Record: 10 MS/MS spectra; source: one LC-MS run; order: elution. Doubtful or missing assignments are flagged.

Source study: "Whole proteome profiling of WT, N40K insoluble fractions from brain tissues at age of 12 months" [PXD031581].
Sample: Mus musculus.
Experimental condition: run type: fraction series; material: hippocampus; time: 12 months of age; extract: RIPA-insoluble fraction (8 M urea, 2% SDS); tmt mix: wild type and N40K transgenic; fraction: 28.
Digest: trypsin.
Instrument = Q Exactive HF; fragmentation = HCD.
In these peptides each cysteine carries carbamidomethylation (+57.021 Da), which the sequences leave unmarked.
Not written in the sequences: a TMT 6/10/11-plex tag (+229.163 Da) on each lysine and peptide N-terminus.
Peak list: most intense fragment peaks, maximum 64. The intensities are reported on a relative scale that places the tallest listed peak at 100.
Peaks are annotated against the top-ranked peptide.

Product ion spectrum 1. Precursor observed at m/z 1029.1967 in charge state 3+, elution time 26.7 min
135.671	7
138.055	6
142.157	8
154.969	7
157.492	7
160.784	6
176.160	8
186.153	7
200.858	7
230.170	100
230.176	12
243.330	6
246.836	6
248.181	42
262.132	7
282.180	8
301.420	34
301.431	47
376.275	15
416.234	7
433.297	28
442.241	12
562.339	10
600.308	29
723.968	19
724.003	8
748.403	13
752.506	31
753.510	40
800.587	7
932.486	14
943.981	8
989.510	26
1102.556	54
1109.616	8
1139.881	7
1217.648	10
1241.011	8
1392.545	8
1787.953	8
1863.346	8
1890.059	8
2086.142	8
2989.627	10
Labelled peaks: 376.275 is y1 +K | 433.297 is y2 +G | 562.339 is y3 +E | 748.403 is y5 +GE | 932.486 is y7 +PS | 989.510 is y8 +G | 1102.556 is y9 +P(+15.99) | 600.308 is y10++ +P | 416.234 is b2 +GE | 1217.648 is b8 | 943.981 is b16++ | 230.170 is cleaved tag
What it could be:
* GESGNKGEP(+15.99)GSVGAQGPP(+15.99)GPSGEEGK | 0.35

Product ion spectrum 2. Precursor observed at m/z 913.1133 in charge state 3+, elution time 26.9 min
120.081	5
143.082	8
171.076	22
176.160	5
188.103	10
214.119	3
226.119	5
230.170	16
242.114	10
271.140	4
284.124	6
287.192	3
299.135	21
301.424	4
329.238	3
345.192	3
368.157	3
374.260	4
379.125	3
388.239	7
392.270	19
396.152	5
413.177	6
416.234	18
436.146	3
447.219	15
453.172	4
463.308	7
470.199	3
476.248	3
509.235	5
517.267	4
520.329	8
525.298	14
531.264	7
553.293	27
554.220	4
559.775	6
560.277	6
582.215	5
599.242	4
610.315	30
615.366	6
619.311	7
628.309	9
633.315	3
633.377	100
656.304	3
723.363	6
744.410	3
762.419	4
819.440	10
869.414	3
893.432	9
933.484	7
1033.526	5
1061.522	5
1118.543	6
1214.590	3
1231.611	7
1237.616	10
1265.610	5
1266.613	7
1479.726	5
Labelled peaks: none
What it could be: no peptide assigned

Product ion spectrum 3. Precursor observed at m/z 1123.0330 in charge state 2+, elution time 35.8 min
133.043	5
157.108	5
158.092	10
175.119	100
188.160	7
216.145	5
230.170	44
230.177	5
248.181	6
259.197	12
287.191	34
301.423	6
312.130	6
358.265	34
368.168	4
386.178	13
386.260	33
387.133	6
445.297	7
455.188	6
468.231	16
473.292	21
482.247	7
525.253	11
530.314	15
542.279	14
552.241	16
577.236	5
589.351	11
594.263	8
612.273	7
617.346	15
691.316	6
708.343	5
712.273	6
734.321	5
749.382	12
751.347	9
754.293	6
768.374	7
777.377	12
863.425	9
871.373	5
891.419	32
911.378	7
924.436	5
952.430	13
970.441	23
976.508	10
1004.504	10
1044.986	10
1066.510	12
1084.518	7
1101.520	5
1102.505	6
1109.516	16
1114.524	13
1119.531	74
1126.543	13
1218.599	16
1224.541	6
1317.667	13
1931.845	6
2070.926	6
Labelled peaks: 175.119 is y1 +R | 542.279 is y5 | 768.374 is y7 +PE | 1126.543 is y10 +VVC | 287.191 is b1 +G | 386.260 is b2 +V | 473.292 is b3 +S | 530.314 is b4 +G | 617.346 is b5 +S | 777.377 is b6 +C | 891.419 is b7 +N | 1004.504 is b8 +I | 1119.531 is b9 +D | 1218.599 is b10 +V | 1317.667 is b11 +V | 157.108 is y1-H2O | 158.092 is y1-NH3 | 468.231 is y4-NH3 | 525.253 is y5-NH3 | 751.347 is y7-NH3 | 911.378 is y8-NH3 | 1109.516 is y10-NH3 | 1224.541 is y11-NH3 | 1101.520 is b9-H2O | 1102.505 is b9-NH3 | 259.197 is a1 | 358.265 is a2 | 445.297 is a3 | 589.351 is a5 | 749.382 is a6 | 863.425 is a7 | 976.508 is a8 | 1114.524 is parent-NH3++ | 368.168 is internal GD(-18.01)GR | 387.133 is internal CPE | 594.263 is internal PEGD(-18.01)GR | 133.043 is immonium C(cam) | 230.170 is cleaved tag
What it could be:
* GVSGSCNIDVVCPEGD(-18.01)GRR | 0.85
Formula: C87[13C]4H150N29[15N]O32S2
Mass error: -2.8 ppm
Cleavages seen: 14 of 18
Source protein: Protease 1 (P15636)
Protein's organism: Achromobacter lyticus

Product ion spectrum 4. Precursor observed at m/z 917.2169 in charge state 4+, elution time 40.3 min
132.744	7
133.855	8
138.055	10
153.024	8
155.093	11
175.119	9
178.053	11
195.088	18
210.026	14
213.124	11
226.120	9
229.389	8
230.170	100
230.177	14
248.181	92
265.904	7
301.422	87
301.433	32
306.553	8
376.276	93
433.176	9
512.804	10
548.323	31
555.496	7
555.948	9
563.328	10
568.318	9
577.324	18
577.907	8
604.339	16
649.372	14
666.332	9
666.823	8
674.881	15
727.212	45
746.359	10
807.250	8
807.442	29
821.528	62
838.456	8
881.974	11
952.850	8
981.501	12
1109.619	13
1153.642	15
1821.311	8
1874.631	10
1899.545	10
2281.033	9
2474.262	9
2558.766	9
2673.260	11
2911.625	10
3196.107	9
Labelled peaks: 376.276 is y1 +K | 548.323 is y3 +GD | 649.372 is y4 +T | 807.442 is y6 +GT | 981.501 is y8 +SS | 838.456 is b5 | 1153.642 is b8 +TLT | 577.324 is b8++ | 568.318 is b8-H2O++ | 230.170 is cleaved tag
What it could be:
* ERPPETLTPPPPYGHQPQTGSGESSGTTGDK picked at isotope +2 | 0.60

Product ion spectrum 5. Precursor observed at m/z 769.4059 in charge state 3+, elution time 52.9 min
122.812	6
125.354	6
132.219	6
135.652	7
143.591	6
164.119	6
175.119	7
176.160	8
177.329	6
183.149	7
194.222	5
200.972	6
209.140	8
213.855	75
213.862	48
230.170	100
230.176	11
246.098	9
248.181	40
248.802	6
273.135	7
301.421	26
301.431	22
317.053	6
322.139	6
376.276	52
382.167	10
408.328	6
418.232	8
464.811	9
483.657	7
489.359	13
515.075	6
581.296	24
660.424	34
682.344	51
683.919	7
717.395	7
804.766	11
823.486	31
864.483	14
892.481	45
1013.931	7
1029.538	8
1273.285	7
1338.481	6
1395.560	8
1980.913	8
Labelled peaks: 376.276 is y1 +K | 489.359 is y2 +I | 660.424 is y4 +GN | 823.486 is y5 +Y | 418.232 is b2 +MG | 581.296 is b3 +Y | 682.344 is b4 +T | 892.481 is b6 +PL | 1029.538 is b7 +H | 864.483 is a6 | 322.139 is internal GYT | 230.170 is cleaved tag
What it could be:
* MGYTPLHVGCHYGNIK picked at isotope +1 | 0.99
Formula: C98[13C]8H163N25[15N]2O26S2
Cleavages seen: 9 of 15
Source protein: Ankyrin-3 (Ank3, G5E8K5)
Protein's organism: Mus musculus

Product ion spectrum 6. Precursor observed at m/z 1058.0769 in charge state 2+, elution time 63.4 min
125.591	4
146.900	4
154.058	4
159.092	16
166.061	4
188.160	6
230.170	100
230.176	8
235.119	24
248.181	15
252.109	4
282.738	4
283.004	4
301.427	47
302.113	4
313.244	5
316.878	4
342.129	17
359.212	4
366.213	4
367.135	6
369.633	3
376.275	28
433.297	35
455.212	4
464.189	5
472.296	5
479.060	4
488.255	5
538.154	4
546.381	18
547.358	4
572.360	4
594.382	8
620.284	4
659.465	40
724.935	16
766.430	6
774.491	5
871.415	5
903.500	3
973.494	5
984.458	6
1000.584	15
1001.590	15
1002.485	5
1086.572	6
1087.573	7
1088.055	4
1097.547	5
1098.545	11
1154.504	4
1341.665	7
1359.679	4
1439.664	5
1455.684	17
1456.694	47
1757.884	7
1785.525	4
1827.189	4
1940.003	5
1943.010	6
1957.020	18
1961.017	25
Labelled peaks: 376.275 is y1 +K | 433.297 is y2 +G | 546.381 is y3 +L | 659.465 is y4 +I | 774.491 is y5 +D | 1000.584 is y7 +PE | 359.212 is b1 +E | 488.255 is b2 +E | 984.458 is b6-H2O | 1097.547 is b7-H2O | 342.129 is internal PED | 455.212 is internal N(+0.98)LPE | 230.170 is cleaved tag | 1001.590 is y7 iso1
What it could be:
* EERENN(+0.98)LPEDILGK | 0.55
* EEREN(+0.98)NLPEDILGK | 0.35
The peaks do not settle the modification site.
Source protein: Disks large-associated protein 1 (Dlgap1, Q9D415)
Protein's organism: Mus musculus

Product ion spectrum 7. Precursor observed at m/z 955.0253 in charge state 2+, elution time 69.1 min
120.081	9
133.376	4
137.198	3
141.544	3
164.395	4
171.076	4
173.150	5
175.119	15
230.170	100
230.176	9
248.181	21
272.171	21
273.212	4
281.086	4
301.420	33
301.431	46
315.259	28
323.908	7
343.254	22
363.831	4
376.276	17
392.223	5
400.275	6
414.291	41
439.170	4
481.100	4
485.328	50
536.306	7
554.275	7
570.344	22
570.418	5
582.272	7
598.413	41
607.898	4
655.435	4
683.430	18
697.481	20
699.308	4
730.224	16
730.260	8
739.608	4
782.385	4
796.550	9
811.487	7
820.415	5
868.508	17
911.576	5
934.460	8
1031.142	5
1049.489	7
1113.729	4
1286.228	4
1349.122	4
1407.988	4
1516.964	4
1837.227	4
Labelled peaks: 376.276 is y1 +K | 536.306 is y2 +C | 343.254 is b1 +I | 414.291 is b2 +A | 485.328 is b3 +A | 598.413 is b4 +L | 697.481 is b5 +V | 796.550 is b6 +V | 911.576 is b7 +D | 820.415 is y6-CH4SO | 934.460 is y7-CH4SO | 1049.489 is y8-CH4SO | 315.259 is a1 | 570.418 is a4 | 230.170 is cleaved tag
What it could be:
* IAALVVDNGSGM(+15.99)CK | 0.99
Formula: C75[13C]8H143N19[15N]2O25S2
Mass error: +7.6 ppm
Cleavages seen: 9 of 13
Source protein: Actin, cytoplasmic 1 (Actb, P60710)
Protein's organism: Mus musculus

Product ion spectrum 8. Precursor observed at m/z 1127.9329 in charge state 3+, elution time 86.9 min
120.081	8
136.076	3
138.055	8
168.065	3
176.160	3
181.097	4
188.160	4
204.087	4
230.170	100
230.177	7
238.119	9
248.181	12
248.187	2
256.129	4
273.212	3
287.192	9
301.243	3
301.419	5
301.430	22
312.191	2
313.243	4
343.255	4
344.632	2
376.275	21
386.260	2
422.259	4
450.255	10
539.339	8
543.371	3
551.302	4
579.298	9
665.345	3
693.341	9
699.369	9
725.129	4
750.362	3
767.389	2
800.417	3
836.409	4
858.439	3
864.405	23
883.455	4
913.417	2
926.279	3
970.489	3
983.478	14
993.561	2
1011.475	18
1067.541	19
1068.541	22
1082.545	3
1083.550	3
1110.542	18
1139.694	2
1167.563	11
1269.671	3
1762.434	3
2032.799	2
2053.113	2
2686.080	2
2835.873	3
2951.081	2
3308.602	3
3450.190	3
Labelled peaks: 376.275 is y1 +K | 539.339 is y2 +Y | 699.369 is y3 +C | 800.417 is y4 +T | 287.192 is b1 +G | 450.255 is b2 +Y | 579.298 is b3 +E | 693.341 is b4 +N | 750.362 is b5 +G | 864.405 is b6 +N | 1011.475 is b7 +F | 1110.542 is b8 +V | 1167.563 is b9 +G | 883.455 is y5-CH4SO | 970.489 is y6-CH4SO | 1067.541 is y7-CH4SO | 422.259 is a2 | 551.302 is a3 | 665.345 is a4 | 836.409 is a6 | 983.478 is a7 | 1082.545 is a8 | 238.119 is internal GPT-H2O | 256.129 is internal GPT | 312.191 is internal PTI | 120.081 is immonium F | 136.076 is immonium Y | 230.170 is cleaved tag | 1068.541 is y7-CH4SO iso1 | 1083.550 is a8 iso1
What it could be:
* GYENGNFVGPTIISNVKPSM(+15.99)TCYK picked at isotope +2 | 0.60
* GYENGNFVGP(+15.99)TIISNVKPSMTCYK picked at isotope +2 | 0.20
* GYENGNFVGPTIISNVKP(+15.99)SMTCYK picked at isotope +2 | 0.20
The peaks do not settle the modification site.
Source protein: Methylmalonate-semialdehyde/malonate-semialdehyde dehydrogenase [acylating], mitochondrial (Aldh6a1, Q9EQ20)
Protein's organism: Mus musculus

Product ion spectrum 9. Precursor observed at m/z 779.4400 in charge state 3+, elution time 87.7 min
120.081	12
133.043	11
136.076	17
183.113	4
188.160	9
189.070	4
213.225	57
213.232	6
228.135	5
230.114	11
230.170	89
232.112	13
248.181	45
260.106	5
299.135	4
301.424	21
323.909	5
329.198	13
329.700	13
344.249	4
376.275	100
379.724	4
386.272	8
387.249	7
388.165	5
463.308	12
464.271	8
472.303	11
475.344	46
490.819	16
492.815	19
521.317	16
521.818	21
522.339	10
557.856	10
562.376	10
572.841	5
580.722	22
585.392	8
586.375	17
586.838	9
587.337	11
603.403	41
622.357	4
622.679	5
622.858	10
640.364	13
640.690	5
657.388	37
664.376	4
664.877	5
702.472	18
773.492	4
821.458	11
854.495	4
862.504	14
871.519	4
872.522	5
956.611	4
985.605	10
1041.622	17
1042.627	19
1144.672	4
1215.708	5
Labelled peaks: 376.275 is y1 +K | 475.344 is y2 +V | 603.403 is y3 +Q | 702.472 is y4 +V | 862.504 is y5 +C | 386.272 is b1 +R | 657.388 is b4 +VGD | 329.198 is b4++ | 379.724 is b5++ +T | 871.519 is b6 +L | 1041.622 is b8 +LG | 521.317 is b8++ | 586.838 is b9++ +M | 622.357 is b10++ +A | 585.392 is y3-H2O | 586.375 is y3-NH3 | 640.364 is b4-NH3 | 854.495 is b6-NH3 | 260.106 is internal GMA | 388.165 is internal QCV | 133.043 is immonium C(cam) | 230.170 is cleaved tag | 329.700 is b4++ iso1 | 521.818 is b8++ iso1 | 587.337 is b9++ iso1 | 622.858 is b10++ iso1 | 872.522 is b6 iso1 | 1042.627 is b8 iso1
What it could be:
* RVGDTLLGMATQCVQVK picked at isotope +2 | 0.95
* RVGDTLLGMATQ(+0.98)CVQVK picked at isotope +1 | 0.05
A deamidated peptide is hard to tell from a heavier isotope of the unmodified one.
Formula: C94[13C]8H178N26[15N]2O29S2
Cleavages seen: 12 of 16

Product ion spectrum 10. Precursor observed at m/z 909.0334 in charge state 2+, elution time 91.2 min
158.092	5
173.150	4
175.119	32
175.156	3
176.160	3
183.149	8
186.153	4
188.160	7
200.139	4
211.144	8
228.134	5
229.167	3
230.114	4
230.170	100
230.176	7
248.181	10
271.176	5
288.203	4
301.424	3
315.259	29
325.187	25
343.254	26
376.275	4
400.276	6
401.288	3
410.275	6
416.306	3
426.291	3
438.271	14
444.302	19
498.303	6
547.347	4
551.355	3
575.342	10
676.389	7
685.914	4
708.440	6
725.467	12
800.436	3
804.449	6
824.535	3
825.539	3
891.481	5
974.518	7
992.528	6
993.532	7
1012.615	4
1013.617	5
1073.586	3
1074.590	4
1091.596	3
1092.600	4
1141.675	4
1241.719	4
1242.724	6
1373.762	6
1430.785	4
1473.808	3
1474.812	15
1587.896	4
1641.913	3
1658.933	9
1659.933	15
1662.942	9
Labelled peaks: 175.119 is y1 +R | 288.203 is y2 +I | 401.288 is y3 +L | 725.467 is y6 +PLN | 824.535 is y7 +V | 1012.615 is y9 +ST | 1241.719 is y11 +TQ | 1473.808 is y13 +TM | 343.254 is b1 +I | 444.302 is b2 +T | 575.342 is b3 +M | 676.389 is b4 +T | 804.449 is b5 +Q | 891.481 is b6 +S | 992.528 is b7 +T | 1091.596 is b8 +V | 158.092 is y1-NH3 | 271.176 is y2-NH3 | 498.303 is y4-NH3 | 708.440 is y6-NH3 | 426.291 is b2-H2O | 974.518 is b7-H2O | 1073.586 is b8-H2O | 315.259 is a1 | 416.306 is a2 | 547.347 is a3 | 183.149 is internal PL-CO | 200.139 is internal LN-CO | 211.144 is internal PL | 228.134 is internal LN | 230.114 is internal TQ | 325.187 is internal PLN | 438.271 is internal PLNL | 551.355 is internal PLNLI | 230.170 is cleaved tag | 825.539 is y7 iso1 | 993.532 is b7 iso1 | 1013.617 is y9 iso1 | 1074.590 is b8-H2O iso1 | 1092.600 is b8 iso1 | 1242.724 is y11 iso1 | 1474.812 is y13 iso1
What it could be:
* ITMTQSTVPLNLIR picked at isotope +1 | 0.99
Formula: C77[13C]4H143N20[15N]O23S
Cleavages seen: 11 of 13
Source protein: Teneurin-2 (Tenm2, Q9WTS5)
Protein's organism: Mus musculus